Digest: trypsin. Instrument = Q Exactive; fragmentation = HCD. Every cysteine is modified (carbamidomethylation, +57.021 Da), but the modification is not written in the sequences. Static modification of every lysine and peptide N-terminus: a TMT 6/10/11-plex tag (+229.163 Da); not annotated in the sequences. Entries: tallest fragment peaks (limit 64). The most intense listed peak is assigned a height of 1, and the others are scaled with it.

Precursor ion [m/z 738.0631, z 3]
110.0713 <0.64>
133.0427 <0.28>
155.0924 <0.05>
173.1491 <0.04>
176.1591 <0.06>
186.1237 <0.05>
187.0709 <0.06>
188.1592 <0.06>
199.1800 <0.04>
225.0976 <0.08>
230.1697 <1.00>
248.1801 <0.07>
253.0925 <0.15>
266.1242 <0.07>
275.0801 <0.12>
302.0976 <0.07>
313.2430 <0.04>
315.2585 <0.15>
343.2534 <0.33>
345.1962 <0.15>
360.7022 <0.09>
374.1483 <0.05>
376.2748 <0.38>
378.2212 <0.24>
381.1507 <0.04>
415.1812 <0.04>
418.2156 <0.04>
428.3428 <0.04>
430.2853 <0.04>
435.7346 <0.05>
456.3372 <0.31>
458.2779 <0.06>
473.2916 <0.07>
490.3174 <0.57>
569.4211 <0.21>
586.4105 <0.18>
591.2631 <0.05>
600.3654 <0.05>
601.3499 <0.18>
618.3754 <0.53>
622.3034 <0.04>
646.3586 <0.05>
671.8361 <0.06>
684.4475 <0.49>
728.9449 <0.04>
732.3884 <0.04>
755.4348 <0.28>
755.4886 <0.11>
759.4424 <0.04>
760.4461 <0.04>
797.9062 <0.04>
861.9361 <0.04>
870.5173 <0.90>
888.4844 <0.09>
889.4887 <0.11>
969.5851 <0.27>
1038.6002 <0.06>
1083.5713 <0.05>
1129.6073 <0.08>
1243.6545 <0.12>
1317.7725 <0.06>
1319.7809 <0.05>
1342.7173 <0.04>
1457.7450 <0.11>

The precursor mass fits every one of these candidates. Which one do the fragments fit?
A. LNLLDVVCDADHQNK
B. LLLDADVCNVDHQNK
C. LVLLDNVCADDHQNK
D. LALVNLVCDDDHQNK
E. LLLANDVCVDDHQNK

Candidate B. b and y ions with a match: 11 for A, 22 for B, 11 for C, 11 for D and 13 for E.

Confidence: firm
Annotation: 110.0713 [immonium H]; 133.0427 [immonium C(cam)]; 187.0709 [internal DA]; 225.0976 [internal DH-CO]; 230.1697 [whole tag]; 253.0925 [internal DH]; 266.1242 [internal HQ]; 275.0801 [internal CN]; 302.0976 [internal DAD]; 315.2585 [a1]; 343.2534 [b1]; 374.1483 [internal VCN]; 376.2748 [y1]; 378.2212 [y4²⁺]; 381.1507 [internal DHQ]; 415.1812 [internal LDAD]; 428.3428 [a2]; 435.7346 [y5²⁺]; 456.3372 [b2]; 473.2916 [y2-NH3]; 490.3174 [y2]; 569.4211 [b3]; 600.3654 [y3-H2O]; 601.3499 [y3-NH3]; 618.3754 [y3]; 622.3034 [y8²⁺]; 671.8361 [y9²⁺]; 684.4475 [b4]; 732.3884 [parent-NH3³⁺]; 755.4348 [y4]; 755.4886 [b5]; 797.9062 [b12²⁺]; 861.9361 [b13²⁺]; 870.5173 [b6]; 969.5851 [b7]; 1083.5713 [y7]; 1129.6073 [b8]; 1243.6545 [b9]; 1342.7173 [b10]; 1457.7450 [b11]
Probable co-eluting peptide: DLSTIEPLK, 2+, precursor 737.45. Ions: 458.2779 [b2]; 586.4105 [y3]; 646.3586 [b4]; 759.4424 [b5]; 888.4844 [b6]